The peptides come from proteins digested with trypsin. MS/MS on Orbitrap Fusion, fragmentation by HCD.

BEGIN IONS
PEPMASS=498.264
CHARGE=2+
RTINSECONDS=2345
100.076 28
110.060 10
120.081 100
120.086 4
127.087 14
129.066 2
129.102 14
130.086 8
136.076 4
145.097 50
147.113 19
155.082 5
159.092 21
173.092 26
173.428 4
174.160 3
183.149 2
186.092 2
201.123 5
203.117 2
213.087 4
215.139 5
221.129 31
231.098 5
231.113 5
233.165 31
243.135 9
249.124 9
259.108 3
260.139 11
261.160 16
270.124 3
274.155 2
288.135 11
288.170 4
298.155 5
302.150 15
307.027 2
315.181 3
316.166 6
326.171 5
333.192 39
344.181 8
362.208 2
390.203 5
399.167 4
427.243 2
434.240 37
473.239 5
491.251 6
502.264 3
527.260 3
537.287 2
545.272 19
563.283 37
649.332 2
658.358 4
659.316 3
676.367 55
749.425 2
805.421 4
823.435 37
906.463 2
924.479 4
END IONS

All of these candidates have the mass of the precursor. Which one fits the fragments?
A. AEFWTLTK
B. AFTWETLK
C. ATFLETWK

C, sequence ATFLETWK. Counting the matched b and y ions gives 2 for A, 3 for B and 8 for C.

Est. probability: 0.99
Fragment ions:
m/z 120.081: immonium F
m/z 129.102: y_1-H2O+
m/z 130.086: y_1-NH3+
m/z 145.097: a_2+
m/z 147.113: y_1+
m/z 155.082: b_2-H2O+
m/z 159.092: immonium W
m/z 173.092: b_2+
m/z 213.087: internal ET-H2O
m/z 215.139: internal LE-CO
m/z 221.129: internal TF-CO
m/z 231.098: internal ET
m/z 231.113: internal TF-H2O
m/z 233.165: internal FL-CO
m/z 243.135: internal LE
m/z 249.124: internal TF
m/z 260.139: internal TW-CO
m/z 261.160: internal FL
m/z 270.124: internal TW-H2O
m/z 288.135: internal TW
m/z 302.150: b_3-H2O+
m/z 315.181: y_2-H2O+
m/z 316.166: y_2-NH3+
m/z 326.171: internal LET-H2O
m/z 333.192: y_2+
m/z 344.181: internal LET
m/z 362.208: internal TFL
m/z 390.203: internal FLE
m/z 434.240: y_3+
m/z 491.251: internal TFLE
m/z 545.272: y_4-H2O+
m/z 563.283: y_4+
m/z 658.358: y_5-H2O+
m/z 676.367: y_5+
m/z 805.421: y_6-H2O+
m/z 823.435: y_6+
m/z 924.479: y_7+